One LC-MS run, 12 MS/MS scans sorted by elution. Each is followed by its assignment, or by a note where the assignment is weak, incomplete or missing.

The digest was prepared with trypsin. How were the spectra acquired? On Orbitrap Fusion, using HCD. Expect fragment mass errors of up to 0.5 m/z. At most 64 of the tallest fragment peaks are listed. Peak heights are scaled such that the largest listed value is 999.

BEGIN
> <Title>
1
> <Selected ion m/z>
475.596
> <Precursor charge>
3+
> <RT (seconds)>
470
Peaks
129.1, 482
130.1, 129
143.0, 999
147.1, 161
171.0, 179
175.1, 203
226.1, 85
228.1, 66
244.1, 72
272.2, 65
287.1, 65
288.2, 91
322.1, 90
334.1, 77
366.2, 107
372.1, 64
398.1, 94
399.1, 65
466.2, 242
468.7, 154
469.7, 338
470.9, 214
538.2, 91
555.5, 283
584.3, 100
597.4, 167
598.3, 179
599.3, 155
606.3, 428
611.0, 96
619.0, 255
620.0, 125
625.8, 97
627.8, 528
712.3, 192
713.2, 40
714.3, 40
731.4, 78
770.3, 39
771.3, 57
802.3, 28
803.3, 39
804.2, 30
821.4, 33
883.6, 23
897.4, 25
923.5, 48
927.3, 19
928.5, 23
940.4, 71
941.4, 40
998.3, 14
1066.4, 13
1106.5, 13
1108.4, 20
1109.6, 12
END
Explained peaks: {"y(1) +K": 147.1, "y(6)": 611.0, "y(7) +T": 712.3, "y(8) +K[+43.0058]": 883.6, "y(9) +G": 940.4, "y(11)^2+ +GL": 555.5, "y(13)^2+ +GS": 627.8, "b(2) +GI": 171.0, "b(3) +G": 228.1, "b(5) +SG": 372.1, "b(11)": 928.5, "y(1)-18": 129.1, "y(9)-17": 923.5, "y(13)-18^2+": 619.0, "a(2)": 143.0, "a(4)": 287.1, "precursor-18^3+": 469.7, "y(9) M+1": 941.4}
Candidates:
* GIGSGLGK[+43.0058]TGGRGHK: very likely
Bonds covered: 10 of 14; Stretches of unproven order: G1-I2, R12-H14

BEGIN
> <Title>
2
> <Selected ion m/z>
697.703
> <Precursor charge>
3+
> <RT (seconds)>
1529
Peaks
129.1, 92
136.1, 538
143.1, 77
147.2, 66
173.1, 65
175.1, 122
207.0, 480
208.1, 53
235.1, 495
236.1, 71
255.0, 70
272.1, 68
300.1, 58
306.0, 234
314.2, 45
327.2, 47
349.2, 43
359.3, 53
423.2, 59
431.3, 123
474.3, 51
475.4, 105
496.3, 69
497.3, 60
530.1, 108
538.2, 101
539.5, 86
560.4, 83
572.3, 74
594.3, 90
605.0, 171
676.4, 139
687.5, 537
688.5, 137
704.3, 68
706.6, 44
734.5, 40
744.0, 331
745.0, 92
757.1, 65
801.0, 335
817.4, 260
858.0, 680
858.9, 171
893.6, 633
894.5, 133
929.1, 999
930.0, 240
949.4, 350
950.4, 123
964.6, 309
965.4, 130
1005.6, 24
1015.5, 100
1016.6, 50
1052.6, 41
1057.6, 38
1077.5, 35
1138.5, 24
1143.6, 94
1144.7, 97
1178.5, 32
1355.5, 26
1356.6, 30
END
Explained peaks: {"y(1) +R": 175.1, "y(3) +KQ": 431.3, "y(6)^2+ +K[+42.0106]ED": 423.2, "y(10)^2+": 594.3, "y(12)^2+ +SV": 687.5, "y(13)^2+ +L": 744.0, "y(14)^2+ +N": 801.0, "y(15)^2+ +N": 858.0, "y(16)^2+ +A": 893.6, "y(17)^2+ +A": 929.1, "y(18)^2+ +A": 964.6, "b(2) +YA": 235.1, "b(3) +A": 306.0, "a(2)": 207.0, "a(4)": 349.2, "y(9)^2+ or b(11)^2+": 538.2, "immonium Y": 136.1}
Candidates:
* YAAANNLSVIGATK[+42.0106]EDKQR: toss-up

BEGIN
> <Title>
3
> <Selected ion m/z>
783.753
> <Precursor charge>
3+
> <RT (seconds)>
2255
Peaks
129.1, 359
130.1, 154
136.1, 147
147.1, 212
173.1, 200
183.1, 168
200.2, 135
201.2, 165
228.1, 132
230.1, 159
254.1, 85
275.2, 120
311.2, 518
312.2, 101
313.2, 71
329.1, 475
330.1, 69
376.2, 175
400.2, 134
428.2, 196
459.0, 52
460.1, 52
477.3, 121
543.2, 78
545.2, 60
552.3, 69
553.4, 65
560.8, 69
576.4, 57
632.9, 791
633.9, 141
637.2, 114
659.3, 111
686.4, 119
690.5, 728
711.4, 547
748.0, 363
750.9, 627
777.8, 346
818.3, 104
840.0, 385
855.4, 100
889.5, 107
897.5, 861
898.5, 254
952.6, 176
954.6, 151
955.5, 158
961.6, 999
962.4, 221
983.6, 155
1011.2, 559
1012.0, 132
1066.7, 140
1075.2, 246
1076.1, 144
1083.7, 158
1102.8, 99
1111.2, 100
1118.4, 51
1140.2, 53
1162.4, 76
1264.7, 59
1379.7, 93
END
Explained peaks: {"y(1) +K": 147.1, "y(3) +GA": 275.2, "y(4) +T": 376.2, "y(5) +T": 477.3, "y(6) +V": 576.4, "y(12)": 1264.7, "y(12)^2+": 632.9, "y(13) +D": 1379.7, "y(13)^2+": 690.5, "y(14)^2+ +N[+0.9840]": 748.0, "y(16)^2+ +LA": 840.0, "y(17)^2+ +D": 897.5, "y(18)^2+ +K": 961.6, "y(19)^2+ +V": 1011.2, "y(20)^2+ +Q": 1075.2, "y(21)^3+ +T": 750.9, "b(2) +VT": 201.2, "b(3) +Q": 329.1, "b(4) +V": 428.2, "b(8)": 855.4, "b(10)^2+ +N[+0.9840]D": 543.2, "b(20)^2+": 1066.7, "b(20)^3+": 711.4, "y(1)-18": 129.1, "y(2)-18": 200.2, "b(2)-18": 183.1, "b(3)-18": 311.2, "a(2)": 173.1, "a(4)": 400.2, "y(7)-18 or b(19)-18^3+": 686.4, "y(18)-18^2+ or b(9)-18": 952.6, "precursor-18^3+": 777.8, "immonium Y": 136.1}
Candidates:
* VTQVKDLAN[+0.9840]DGYRAIQVTTGAK: near certain
Bonds covered: 15 of 21; Stretches of unproven order: L7-A8, G11-Q16

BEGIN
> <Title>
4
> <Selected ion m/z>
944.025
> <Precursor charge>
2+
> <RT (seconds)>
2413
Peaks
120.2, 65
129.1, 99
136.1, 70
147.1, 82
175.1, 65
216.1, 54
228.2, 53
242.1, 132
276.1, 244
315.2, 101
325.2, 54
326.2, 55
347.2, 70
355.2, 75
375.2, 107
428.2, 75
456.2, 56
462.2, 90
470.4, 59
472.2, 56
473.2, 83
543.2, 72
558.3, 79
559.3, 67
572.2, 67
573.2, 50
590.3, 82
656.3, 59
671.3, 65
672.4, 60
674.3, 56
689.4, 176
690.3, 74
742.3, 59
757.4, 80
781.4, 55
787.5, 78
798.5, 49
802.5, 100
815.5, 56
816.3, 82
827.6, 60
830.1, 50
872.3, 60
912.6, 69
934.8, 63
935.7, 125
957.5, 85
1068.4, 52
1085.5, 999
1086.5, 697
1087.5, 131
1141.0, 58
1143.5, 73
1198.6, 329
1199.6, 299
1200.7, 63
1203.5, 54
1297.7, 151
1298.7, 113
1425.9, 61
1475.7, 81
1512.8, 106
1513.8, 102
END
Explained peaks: {"y(1) +K": 147.1, "y(5)": 558.3, "y(8) +SAA": 787.5, "y(11) +PNS": 1085.5, "y(11)^2+": 543.2, "y(12) +L": 1198.6, "y(13) +V": 1297.7, "y(14) +Q": 1425.9, "y(15) +S": 1512.8, "b(3) +GAF": 276.1, "b(4) +V": 375.2, "b(5) +S": 462.2, "b(6) +Q": 590.3, "b(7) +V": 689.4, "b(8) +L": 802.5, "y(2)-18": 242.1, "b(6)-18": 572.2, "b(7)-18": 671.3, "a(4)": 347.2, "b(2) or y(1)-18": 129.1, "immonium F": 120.2, "b(7) M+1": 690.3, "y(11) M+1": 1086.5, "y(12) M+1": 1199.6, "y(13) M+1": 1298.7, "y(15) M+1": 1513.8}
Candidates:
* GAFVSQVLPNSSAAK[+42.0106]AGIK: very likely
Bonds covered: 9 of 18; Stretches of unproven order: G1-F3, P9-S11, S12-A14, K15-I18

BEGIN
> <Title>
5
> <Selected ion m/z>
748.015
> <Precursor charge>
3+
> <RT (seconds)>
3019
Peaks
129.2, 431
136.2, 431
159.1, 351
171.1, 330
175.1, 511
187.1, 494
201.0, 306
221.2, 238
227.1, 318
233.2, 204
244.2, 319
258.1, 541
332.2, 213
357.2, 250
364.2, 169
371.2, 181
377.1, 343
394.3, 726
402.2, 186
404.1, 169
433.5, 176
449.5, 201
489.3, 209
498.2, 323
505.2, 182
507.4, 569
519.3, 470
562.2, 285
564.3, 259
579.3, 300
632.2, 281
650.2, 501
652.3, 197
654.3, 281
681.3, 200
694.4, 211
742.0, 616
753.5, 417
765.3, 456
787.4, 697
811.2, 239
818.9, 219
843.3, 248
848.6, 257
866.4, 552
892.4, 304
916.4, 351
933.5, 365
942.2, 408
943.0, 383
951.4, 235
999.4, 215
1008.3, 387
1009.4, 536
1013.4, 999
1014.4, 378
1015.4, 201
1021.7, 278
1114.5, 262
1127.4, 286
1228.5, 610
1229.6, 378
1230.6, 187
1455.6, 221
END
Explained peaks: {"y(1) +R": 175.1, "y(3) +AM": 377.1, "y(5) +SD": 579.3, "y(6) +A": 650.2, "y(7) +H": 787.4, "y(7)^2+": 394.3, "y(8) +E": 916.4, "y(9) +P": 1013.4, "b(2) +SR": 244.2, "b(5) +GFG": 505.2, "b(6) +F": 652.3, "b(7) +I": 765.3, "b(8) +T": 866.4, "b(10) +FT": 1114.5, "b(13) +N[+0.9840]PE": 1455.6, "b(17)^2+": 933.5, "y(5)-17": 562.2, "y(6)-18": 632.2, "b(2)-17": 227.1, "b(9)^2+ or y(9)^2+": 507.4, "precursor-18^3+": 742.0, "y(9) M+1": 1014.4}
Candidates:
* SRGFGFITFTN[+0.9840]PEHASDAMR: toss-up

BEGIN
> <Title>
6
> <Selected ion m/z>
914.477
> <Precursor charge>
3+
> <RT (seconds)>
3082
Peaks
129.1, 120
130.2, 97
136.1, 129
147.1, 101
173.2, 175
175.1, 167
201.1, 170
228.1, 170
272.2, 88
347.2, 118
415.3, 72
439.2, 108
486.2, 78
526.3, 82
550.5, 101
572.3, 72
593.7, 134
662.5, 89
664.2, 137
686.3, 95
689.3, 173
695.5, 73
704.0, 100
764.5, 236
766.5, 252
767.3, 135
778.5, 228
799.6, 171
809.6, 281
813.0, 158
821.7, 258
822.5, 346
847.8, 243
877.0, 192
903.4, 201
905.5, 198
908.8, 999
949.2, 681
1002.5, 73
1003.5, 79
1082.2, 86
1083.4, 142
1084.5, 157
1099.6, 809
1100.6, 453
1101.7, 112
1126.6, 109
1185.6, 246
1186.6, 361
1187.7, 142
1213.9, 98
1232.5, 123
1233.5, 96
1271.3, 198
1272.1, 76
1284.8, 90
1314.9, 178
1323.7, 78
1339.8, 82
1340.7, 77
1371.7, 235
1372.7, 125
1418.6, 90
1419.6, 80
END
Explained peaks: {"y(1) +R": 175.1, "y(6)": 689.3, "y(8) +VD": 903.4, "y(9) +V": 1002.5, "y(10) +P": 1099.6, "y(10)^2+": 550.5, "y(11) +S": 1186.6, "y(12) +H": 1323.7, "y(12)^2+": 662.5, "y(18)^3+": 695.5, "y(22)^2+": 1213.9, "y(22)^3+": 809.6, "y(23)^2+ +N[+0.9840]": 1271.3, "y(23)^3+": 847.8, "y(24)^2+ +S": 1314.9, "y(24)^3+": 877.0, "b(2) +IS": 201.1, "b(13)": 1418.6, "b(14)^2+ +H": 778.5, "b(15)^2+ +S": 821.7, "y(13)-18^2+": 704.0, "b(15)-18^2+": 813.0, "a(2)": 173.2, "precursor-18^3+": 908.8, "y(10) M+1": 1100.6, "y(11) M+1": 1187.7, "b(13) M+1": 1419.6}
Candidates:
* ISN[+0.9840]GEGVERVFQTHSPVVDSISVKR: likely
* ISNGEGVERVFQ[+0.9840]THSPVVDSISVKR: long shot
The fragments leave the site open.

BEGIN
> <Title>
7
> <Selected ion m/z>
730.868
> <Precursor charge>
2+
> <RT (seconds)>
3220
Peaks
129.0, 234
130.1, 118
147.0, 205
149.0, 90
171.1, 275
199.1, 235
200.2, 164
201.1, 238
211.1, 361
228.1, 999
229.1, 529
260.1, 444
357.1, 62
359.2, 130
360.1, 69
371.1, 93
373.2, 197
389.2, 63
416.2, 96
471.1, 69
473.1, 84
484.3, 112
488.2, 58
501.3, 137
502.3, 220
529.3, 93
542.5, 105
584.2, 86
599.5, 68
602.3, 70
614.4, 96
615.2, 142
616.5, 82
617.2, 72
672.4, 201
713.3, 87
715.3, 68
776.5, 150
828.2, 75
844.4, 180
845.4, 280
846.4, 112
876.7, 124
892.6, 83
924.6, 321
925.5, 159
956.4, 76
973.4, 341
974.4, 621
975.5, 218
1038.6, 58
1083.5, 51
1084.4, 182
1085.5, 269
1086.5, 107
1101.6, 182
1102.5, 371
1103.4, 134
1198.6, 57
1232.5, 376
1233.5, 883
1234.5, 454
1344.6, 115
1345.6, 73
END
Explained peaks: {"y(1) +K": 147.0, "y(2) +L": 260.1, "y(3) +L": 373.2, "y(4) +Q[+0.9840]": 502.3, "y(5) +I": 615.2, "y(7) +DD": 845.4, "y(8) +E": 974.4, "y(8)^2+": 488.2, "y(9) +Q": 1102.5, "y(10) +M": 1233.5, "y(10)^2+": 617.2, "b(2) +VQ": 228.1, "b(3) +M": 359.2, "y(1)-18": 129.0, "y(4)-18": 484.3, "y(8)-18": 956.4, "y(9)-18": 1084.4, "y(9)-17": 1085.5, "y(11)-17": 1344.6, "y(11)-18^2+": 672.4, "b(2)-17": 211.1, "b(6)-18": 713.3, "b(7)-18": 828.2, "y(7) M+1": 846.4, "y(8) M+1": 975.5, "y(9)-17 M+1": 1086.5, "y(9) M+1": 1103.4, "y(10) M+1": 1234.5, "y(11)-17 M+1": 1345.6}
Candidates:
* VQMQEDDIQ[+0.9840]LLK: very likely
Bonds covered: 9 of 11; Stretches of unproven order: V1-Q2

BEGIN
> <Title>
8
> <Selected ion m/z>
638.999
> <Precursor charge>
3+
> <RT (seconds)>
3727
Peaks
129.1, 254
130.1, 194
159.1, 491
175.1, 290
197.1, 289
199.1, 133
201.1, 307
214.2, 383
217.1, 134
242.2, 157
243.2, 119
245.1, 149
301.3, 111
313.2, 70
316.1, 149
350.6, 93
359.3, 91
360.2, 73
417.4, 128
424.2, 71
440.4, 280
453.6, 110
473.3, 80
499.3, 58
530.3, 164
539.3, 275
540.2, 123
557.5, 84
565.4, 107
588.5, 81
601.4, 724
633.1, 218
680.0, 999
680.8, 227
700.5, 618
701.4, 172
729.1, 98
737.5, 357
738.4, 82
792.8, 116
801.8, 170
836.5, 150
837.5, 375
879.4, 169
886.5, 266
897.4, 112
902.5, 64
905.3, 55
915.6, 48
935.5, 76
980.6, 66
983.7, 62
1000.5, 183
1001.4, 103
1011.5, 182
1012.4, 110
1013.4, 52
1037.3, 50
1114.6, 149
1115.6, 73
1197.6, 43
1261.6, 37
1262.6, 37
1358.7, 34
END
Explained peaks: {"y(3) +NK[+27.9949]K": 417.4, "y(4) +L": 530.3, "y(5) +A": 601.4, "y(5)^2+": 301.3, "y(6) +V": 700.5, "y(7) +W": 886.5, "y(8) +N": 1000.5, "y(9) +N": 1114.6, "y(10) +F": 1261.6, "y(11) +P": 1358.7, "y(11)^2+": 680.0, "y(11)^3+": 453.6, "y(12)^2+ +D": 737.5, "y(13)^2+ +E": 801.8, "y(14)^2+ +A": 837.5, "b(2) +QL": 242.2, "b(3) +A": 313.2, "b(8)": 915.6, "y(1)-18": 129.1, "b(4)-18": 424.2, "b(5)-18": 539.3, "b(9)-18": 1011.5, "b(10)-18": 1197.6, "a(2)": 214.2, "precursor-18^3+": 633.1, "immonium W": 159.1, "b(5)-18 M+1": 540.2, "y(6) M+1": 701.4, "y(8) M+1": 1001.4, "b(9)-18 M+1": 1012.4, "y(9) M+1": 1115.6, "y(10) M+1": 1262.6}
Candidates:
* QLAEDPFNNWVALNK[+27.9949]K: very likely
Bonds covered: 12 of 15; Stretches of unproven order: Q1-L2, N14-K16

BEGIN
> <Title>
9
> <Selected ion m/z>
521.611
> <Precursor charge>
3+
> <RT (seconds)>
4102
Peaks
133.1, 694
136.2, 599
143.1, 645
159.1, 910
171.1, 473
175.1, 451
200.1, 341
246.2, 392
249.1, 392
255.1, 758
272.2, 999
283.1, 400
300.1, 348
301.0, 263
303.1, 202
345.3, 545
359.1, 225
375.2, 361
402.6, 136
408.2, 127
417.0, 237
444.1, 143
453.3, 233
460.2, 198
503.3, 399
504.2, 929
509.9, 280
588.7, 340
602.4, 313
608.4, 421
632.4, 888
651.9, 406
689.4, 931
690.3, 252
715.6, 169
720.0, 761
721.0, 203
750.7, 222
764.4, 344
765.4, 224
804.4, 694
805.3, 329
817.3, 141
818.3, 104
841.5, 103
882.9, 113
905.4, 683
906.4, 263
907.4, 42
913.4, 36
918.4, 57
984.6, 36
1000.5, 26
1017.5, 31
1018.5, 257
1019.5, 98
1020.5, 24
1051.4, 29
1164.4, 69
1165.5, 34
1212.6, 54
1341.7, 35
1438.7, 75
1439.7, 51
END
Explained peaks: {"y(1) +R": 175.1, "y(3) +TV": 375.2, "y(4) +K": 503.3, "y(5) +W": 689.4, "y(5)^2+": 345.3, "y(6) +N[+0.9840]": 804.4, "y(6)^2+": 402.6, "y(7) +T": 905.4, "y(7)^2+": 453.3, "y(8) +L": 1018.5, "y(8)^2+": 509.9, "y(11)^2+ +GGM": 632.4, "b(2) +WL": 300.1, "y(8)-18": 1000.5, "a(2)": 272.2, "immonium W": 159.1, "y(5) M+1": 690.3, "y(6) M+1": 805.3, "y(7) M+1": 906.4, "y(8) M+1": 1019.5}
Candidates:
* WLGGMLTN[+0.9840]WKTVR: near certain
Bonds covered: 8 of 12; Stretches of unproven order: W1-L2, G3-M5, T11-V12

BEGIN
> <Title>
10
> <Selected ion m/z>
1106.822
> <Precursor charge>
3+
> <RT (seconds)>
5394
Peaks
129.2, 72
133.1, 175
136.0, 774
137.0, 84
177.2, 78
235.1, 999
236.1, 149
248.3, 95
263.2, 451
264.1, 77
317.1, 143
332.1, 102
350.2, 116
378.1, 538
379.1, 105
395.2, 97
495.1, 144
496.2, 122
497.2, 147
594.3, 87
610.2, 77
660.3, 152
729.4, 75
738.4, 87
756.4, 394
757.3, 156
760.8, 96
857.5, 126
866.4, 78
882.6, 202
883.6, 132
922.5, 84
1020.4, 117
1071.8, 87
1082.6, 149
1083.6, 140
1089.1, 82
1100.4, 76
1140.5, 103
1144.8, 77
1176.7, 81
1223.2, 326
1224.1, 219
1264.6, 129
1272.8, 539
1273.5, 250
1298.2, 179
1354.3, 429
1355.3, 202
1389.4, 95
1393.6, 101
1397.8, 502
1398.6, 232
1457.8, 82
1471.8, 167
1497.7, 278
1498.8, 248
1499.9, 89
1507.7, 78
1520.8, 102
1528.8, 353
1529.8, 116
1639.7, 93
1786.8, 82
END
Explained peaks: {"y(2) +TK": 248.3, "y(3) +F": 395.2, "y(6) +PYT": 756.4, "y(7) +T": 857.5, "y(8) +Y": 1020.4, "y(10) +ED": 1264.6, "y(12) +DK": 1507.7, "y(17)^2+": 1089.1, "y(20)^2+ +D[-18.0106]GN": 1223.2, "y(21)^2+ +V": 1272.8, "y(22)^2+ +Y": 1354.3, "y(23)^2+ +S": 1397.8, "y(25)^2+ +DF": 1528.8, "b(2) +YV": 263.2, "b(3) +D": 378.1, "y(1)-18": 129.2, "y(6)-18": 738.4, "b(5)-18": 594.3, "a(2)": 235.1, "a(3)": 350.2, "a(4)": 497.2, "immonium Y": 136.0, "b(3) M+1": 379.1}
Candidates:
* YVDFSYVD[-18.0106]GNEYVFMDKEDYTPYTFTK: toss-up
* YVDFSYVDGNEYVFMD[-18.0106]KEDYTPYTFTK: long shot
* YVDFSYVDGNE[-18.0106]YVFMDKEDYTPYTFTK: long shot
The fragments leave the site open.

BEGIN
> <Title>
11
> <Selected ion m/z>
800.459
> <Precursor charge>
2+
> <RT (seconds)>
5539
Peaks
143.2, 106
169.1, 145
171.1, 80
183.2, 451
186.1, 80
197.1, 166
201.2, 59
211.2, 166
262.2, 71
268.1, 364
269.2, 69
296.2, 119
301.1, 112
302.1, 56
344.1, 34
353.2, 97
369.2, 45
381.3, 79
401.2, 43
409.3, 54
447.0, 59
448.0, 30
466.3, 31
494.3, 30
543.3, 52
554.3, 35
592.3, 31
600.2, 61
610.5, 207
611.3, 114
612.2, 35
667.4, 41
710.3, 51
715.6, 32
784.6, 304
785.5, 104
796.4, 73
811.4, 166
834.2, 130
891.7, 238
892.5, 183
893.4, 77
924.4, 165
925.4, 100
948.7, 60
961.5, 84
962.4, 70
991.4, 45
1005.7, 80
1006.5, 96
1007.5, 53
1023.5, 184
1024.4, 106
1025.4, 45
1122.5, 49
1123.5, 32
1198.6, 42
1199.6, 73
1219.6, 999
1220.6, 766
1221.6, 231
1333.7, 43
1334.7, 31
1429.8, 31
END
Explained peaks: {"y(2) +RS": 262.2, "y(5) +YAD": 611.3, "y(6) +V": 710.3, "y(7) +T": 811.4, "y(8) +I": 924.4, "y(9) +V": 1023.5, "y(10) +V": 1122.5, "y(11) +P": 1219.6, "y(11)^2+": 610.5, "y(13) +PI": 1429.8, "y(13)^2+": 715.6, "b(2) +GL": 171.1, "b(3) +P": 268.1, "b(4) +I": 381.3, "y(9)-17": 1006.5, "a(2)": 143.2, "a(4)": 353.2, "y(5) M+1": 612.2, "y(8) M+1": 925.4, "y(9)-17 M+1": 1007.5, "y(9) M+1": 1024.4, "y(10) M+1": 1123.5, "y(11) M+1": 1220.6}
Candidates:
* GLPIPVVITVYADRS: near certain
Bonds covered: 10 of 14; Stretches of unproven order: G1-L2, Y11-D13, R14-S15

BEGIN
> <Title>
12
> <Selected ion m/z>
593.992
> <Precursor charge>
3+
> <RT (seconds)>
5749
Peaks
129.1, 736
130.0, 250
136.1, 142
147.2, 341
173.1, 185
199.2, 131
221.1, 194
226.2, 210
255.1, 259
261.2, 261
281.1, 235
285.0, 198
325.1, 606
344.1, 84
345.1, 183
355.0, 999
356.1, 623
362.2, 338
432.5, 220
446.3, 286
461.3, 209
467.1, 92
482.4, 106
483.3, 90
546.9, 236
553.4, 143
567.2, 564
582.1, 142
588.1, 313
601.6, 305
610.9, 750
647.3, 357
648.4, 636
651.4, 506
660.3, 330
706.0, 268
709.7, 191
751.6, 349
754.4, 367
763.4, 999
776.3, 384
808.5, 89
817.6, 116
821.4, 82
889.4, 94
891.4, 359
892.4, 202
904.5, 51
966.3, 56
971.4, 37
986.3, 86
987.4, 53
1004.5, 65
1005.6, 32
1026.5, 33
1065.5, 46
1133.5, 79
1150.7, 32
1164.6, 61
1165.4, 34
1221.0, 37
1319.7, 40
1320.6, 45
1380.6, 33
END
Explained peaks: {"y(1) +K": 147.2, "y(2) +N": 261.2, "y(3) +T": 362.2, "y(4) +V": 461.3, "y(6) +SV": 647.3, "y(7) +E": 776.3, "y(8) +L": 889.4, "y(9) +H": 1026.5, "y(11)^2+ +LR": 648.4, "y(12)^2+ +D": 706.0, "y(13)^2+ +D": 763.4, "b(2) +[+27.9949]-IL": 255.1, "b(6)": 754.4, "b(7) +H": 891.4, "b(7)^2+": 446.3, "b(8) +L": 1004.5, "b(9) +E": 1133.5, "b(9)^2+": 567.2, "b(10)^2+ +S": 610.9, "b(11) +V": 1319.7, "b(11)^2+": 660.3, "b(12)^2+ +V": 709.7, "b(14)^2+ +TN": 817.6, "y(1)-18": 129.1, "y(3)-18": 344.1, "y(3)-17": 345.1, "y(10)-18": 1164.6, "b(4)-18": 467.1, "b(11)-18^2+": 651.4, "b(13)-18^2+": 751.6, "b(14)-18^2+": 808.5, "precursor-18^3+": 588.1, "b(7) M+1": 892.4, "b(8) M+1": 1005.6, "y(10)-18 M+1": 1165.4}
Candidates:
* [+27.9949]-ILDDLRHLESVVTNK: likely